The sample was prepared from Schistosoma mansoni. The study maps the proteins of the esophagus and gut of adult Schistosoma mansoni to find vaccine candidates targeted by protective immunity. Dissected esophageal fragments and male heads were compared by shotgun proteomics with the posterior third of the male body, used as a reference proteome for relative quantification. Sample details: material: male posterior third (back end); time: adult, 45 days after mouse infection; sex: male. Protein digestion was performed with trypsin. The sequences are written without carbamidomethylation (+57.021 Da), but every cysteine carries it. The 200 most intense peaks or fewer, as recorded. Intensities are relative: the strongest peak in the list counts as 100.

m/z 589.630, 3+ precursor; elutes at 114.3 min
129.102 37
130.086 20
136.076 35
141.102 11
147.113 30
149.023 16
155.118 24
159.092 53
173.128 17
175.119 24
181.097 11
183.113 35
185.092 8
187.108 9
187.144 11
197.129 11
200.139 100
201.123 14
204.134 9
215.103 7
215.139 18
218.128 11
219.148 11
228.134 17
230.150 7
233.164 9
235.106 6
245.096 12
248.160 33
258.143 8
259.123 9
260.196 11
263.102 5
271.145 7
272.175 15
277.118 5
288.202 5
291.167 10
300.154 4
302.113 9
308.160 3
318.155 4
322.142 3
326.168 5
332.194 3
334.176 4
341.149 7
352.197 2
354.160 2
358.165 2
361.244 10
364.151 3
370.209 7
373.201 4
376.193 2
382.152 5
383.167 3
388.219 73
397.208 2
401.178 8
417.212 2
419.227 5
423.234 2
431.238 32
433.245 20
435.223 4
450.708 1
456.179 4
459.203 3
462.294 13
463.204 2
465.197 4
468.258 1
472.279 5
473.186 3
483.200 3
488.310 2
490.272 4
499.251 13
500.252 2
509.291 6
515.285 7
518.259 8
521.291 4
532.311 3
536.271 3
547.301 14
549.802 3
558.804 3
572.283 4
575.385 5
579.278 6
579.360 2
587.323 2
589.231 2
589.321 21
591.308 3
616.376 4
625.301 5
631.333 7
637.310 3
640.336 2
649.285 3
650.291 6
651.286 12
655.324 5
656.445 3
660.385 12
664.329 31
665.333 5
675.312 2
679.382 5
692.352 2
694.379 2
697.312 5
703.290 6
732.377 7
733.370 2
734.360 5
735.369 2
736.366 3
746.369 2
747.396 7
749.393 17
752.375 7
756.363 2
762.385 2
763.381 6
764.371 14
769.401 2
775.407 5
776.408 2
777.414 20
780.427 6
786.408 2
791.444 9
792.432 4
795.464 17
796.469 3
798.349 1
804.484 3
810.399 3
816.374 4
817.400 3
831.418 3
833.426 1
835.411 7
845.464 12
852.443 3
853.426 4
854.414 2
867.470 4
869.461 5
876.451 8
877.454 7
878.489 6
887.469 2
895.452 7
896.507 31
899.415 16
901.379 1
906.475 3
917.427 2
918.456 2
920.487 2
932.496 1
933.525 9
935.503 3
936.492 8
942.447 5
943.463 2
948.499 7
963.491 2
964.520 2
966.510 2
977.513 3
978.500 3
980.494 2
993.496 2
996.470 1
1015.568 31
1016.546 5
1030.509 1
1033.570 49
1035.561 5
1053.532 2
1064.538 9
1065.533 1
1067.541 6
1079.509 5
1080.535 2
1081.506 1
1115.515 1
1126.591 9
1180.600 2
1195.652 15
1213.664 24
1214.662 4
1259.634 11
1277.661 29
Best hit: NLFDPM[+15.9949]HTGYITLTK, almost certain
Modifications: oxidation on M6
Theoretical neutral mass: 1765.8709 Da
Share of listed intensity explained: 31%
Backbone bonds with an ion: 11 of 14
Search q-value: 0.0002
Order taken from the database: N1-L2, F3-D4, G9-Y10
Interpreted peaks: y1-H2O (129.10); y1-NH3 (130.09); imm Y (136.08); y1 (147.11); a2 (200.14); b2 (228.13); y2-H2O (230.15); y2 (248.16); internal TGY (322.14); internal GYI (334.18); y3 (361.24); internal PM[+15.9949]H (382.15); internal TGYI (435.22); y4 (462.29); internal PM[+15.9949]HT (483.20); y5 (575.39); internal PM[+15.9949]HTGY (703.29); y7 (795.46); y7 13C (796.47); y8-H2O (878.49); y8 (896.51); y9-H2O (1015.57); y9-NH3 (1016.55); y9 (1033.57); y10 (1180.60); y11-CH4SO (1213.66); y11-CH4SO 13C (1214.66); y11-H2O (1259.63); y11 (1277.66)